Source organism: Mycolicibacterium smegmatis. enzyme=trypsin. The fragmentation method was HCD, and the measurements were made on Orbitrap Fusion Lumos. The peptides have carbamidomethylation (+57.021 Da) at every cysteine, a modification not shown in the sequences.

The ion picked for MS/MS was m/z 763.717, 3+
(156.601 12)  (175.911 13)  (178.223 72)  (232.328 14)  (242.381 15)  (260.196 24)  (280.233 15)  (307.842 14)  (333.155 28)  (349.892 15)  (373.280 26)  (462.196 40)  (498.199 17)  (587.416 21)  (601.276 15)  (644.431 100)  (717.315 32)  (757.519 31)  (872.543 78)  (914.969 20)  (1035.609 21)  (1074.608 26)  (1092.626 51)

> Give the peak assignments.
260.196 y2, 373.280 y3, 587.416 y5, 644.431 y6, 757.519 y7, 872.543 y8, 1035.609 y9, 1092.626 y10, 333.155 b3, 462.196 b4, 717.315 b7, 1074.608 y10-H2O

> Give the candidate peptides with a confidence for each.
1. FGQEPGTYSTEGYDLGTILLK (prob. 99%)

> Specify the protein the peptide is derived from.
Extracellular ligand-binding receptor (MSMEI_3164, I7G1I1), residues 336 to 356; number of other genes with the same peptide: 1.

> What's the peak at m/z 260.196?
The peak at m/z 260.196 is assigned to y2, which represents the last 2 residues (LK), charge 1+.

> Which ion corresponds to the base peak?
m/z 644.431 is assigned as y6, that is, the last 6 residues (GTILLK), charge 1+.

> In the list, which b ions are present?
b3, b4 and b7.